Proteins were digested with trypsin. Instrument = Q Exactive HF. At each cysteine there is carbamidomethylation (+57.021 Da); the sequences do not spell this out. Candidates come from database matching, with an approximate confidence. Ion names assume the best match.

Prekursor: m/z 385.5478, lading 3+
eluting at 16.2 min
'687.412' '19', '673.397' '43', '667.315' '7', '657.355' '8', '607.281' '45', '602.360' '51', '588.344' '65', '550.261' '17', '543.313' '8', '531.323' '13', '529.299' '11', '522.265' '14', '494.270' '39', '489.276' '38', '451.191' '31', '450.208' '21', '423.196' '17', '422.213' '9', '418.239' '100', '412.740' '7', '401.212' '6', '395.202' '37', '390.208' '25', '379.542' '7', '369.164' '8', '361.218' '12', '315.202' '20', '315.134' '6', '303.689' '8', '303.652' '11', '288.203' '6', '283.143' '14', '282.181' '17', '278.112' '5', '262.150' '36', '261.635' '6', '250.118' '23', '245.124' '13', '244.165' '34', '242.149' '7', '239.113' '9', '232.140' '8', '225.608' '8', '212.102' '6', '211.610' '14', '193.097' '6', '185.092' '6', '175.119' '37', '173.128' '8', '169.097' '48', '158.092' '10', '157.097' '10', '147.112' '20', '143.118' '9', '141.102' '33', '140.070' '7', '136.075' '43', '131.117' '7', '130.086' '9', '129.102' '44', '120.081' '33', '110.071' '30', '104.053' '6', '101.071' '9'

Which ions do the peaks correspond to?
418.239 y4, 588.344 y6, 607.281 b6-NH3, 395.202 int(THVG), 175.119 y1, 262.150 y2, 451.191 b4-NH3, 110.071 immonium H, 450.208 b4-H2O, 687.412 y7, 550.261 b5-NH3, 245.124 y2-NH3, 531.323 y5, 361.218 y3, 303.652 b6-H2O^2, 158.092 y1-NH3, 101.071 a1, 225.608 b4-H2O^2, 379.542 precursor-H2O^3, 412.740 y8^2, 401.212 y4-NH3, 212.102 b2-H2O

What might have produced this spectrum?
QTTHVGIGVSR
Reliability: 0.99